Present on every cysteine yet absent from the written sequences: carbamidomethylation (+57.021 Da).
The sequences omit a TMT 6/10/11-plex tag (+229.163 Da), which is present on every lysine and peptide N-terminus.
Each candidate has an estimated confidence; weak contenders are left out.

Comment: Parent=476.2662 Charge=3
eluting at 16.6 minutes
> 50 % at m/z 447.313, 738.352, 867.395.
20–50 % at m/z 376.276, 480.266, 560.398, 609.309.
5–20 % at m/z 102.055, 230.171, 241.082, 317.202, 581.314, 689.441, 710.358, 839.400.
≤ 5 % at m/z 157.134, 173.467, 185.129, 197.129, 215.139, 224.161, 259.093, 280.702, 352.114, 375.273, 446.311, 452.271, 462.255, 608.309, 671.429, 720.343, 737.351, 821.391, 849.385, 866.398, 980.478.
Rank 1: SYEEELAK
Chance of being right: 0.99
Other possibilities: none close
Formula: C58[13C]8H105N11[15N]2O21 | Intensity explained: 96% | Cleavages seen: 7 of 7 | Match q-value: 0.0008 | Source protein: Maltose/maltodextrin-binding periplasmic protein (malE, P0AEX9) | Residues: 332-339 | Species: Escherichia coli | Observed mass: 1425.777 Da | Residues the ladder does not order: none
Annotation:
376.276 → y1
447.313 → y2
224.161 → y2^2
560.398 → y3
280.702 → y3^2
689.441 → y4
317.202 → b1
480.266 → b2
609.309 → b3
738.352 → b4
867.395 → b5
980.478 → b6
671.429 → y4-H2O
462.255 → b2-H2O
720.343 → b4-H2O
849.385 → b5-H2O
452.271 → a2
581.314 → a3
710.358 → a4
839.400 → a5
157.134 → int(LA-CO)
185.129 → int(LA)
241.082 → int(EE-H2O)
259.093 → int(EE)
102.055 → E immonium
230.171 → whole tag

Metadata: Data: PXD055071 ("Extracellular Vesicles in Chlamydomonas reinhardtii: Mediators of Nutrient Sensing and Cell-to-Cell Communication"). The sample derives from Chlamydomonas reinhardtii. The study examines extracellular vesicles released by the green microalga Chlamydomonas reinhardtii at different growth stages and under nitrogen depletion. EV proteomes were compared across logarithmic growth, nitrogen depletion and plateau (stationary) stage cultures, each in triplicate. Conditions of this sample: material: extracellular vesicles from culture medium. The protease here was trypsin. MS2 spectra: HCD, acquired on Orbitrap Fusion.